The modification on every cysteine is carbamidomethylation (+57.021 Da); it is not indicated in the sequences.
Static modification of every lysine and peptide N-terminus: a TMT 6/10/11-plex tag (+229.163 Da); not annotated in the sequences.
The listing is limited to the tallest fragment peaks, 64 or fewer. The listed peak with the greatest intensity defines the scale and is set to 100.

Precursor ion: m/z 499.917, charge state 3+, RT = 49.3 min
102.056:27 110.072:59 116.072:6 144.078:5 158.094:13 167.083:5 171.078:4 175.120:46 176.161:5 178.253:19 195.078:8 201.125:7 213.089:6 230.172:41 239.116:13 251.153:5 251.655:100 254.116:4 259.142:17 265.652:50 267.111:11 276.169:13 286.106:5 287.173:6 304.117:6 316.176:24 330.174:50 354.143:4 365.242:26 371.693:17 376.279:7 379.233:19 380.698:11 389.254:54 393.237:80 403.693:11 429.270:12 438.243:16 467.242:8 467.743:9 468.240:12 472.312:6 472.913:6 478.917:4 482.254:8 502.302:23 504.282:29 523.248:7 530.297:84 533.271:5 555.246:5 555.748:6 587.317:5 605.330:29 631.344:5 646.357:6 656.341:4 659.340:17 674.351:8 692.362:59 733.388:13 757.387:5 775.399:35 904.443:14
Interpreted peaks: 175.120 -> y1+ +R; 276.169 -> y2+ +T; 389.254 -> y3+ +I; 504.282 -> y4+ +D; 605.330 -> y5+ +T; 692.362 -> y6+ +S; 393.237 -> b1+ +Y; 530.297 -> b2+ +H; 265.652 -> b2++; 659.340 -> b3+ +E; 330.174 -> b3++; 403.693 -> b4++ +M(ox); 555.246 -> b7++ +STD; 158.094 -> y1-NH3+; 259.142 -> y2-NH3+; 587.317 -> y5-H2O+; 674.351 -> y6-H2O+; 775.399 -> y7-CH4SO+; 904.443 -> y8-CH4SO+; 365.242 -> a1+; 502.302 -> a2+; 631.344 -> a3+; 239.116 -> HE-CO internal; 267.111 -> HE internal; 286.106 -> STD-H2O internal; 304.117 -> STD internal; 102.056 -> E immonium; 110.072 -> H immonium; 230.172 -> intact tag; 555.748 -> b7++ 13C
Assignment: YHEM(ox)STDITR
Estimated probability: 99%
Mods: oxidation on M4 | Molecular formula: C60[13C]4H101N16[15N]O22S | Share of listed intensity explained: 69% | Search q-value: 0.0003 | Measured neutral mass: 1496.729 Da | Order taken from the database: none

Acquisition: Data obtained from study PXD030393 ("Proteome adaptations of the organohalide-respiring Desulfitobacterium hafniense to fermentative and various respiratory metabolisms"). Taxonomy: Desulfitobacterium hafniense DCB-2. Experimental condition: strain: DCB-2; material: cells; extract: OFF-Gel peptide fraction; fraction: 04. Digestion: trypsin. The instrument was Orbitrap Fusion Lumos, and the fragmentation method was HCD.